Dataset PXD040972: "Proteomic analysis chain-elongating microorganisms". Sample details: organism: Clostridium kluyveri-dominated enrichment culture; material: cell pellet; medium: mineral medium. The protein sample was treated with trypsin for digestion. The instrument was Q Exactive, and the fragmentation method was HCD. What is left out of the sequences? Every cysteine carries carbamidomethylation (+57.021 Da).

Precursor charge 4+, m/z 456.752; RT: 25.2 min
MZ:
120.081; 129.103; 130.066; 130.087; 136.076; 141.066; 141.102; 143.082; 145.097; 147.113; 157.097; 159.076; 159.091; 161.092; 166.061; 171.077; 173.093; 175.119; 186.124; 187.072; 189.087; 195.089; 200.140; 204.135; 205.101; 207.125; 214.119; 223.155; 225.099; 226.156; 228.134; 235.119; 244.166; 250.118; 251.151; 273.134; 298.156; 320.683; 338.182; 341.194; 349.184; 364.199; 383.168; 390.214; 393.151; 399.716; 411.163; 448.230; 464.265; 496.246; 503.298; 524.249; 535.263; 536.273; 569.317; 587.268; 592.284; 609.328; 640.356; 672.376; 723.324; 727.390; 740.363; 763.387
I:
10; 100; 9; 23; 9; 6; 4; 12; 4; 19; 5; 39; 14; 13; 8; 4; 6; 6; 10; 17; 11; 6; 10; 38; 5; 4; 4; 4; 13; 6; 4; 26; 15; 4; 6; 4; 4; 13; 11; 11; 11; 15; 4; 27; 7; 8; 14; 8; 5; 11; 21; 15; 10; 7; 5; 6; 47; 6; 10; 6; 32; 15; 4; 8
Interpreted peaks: none
Best candidate: no reliable match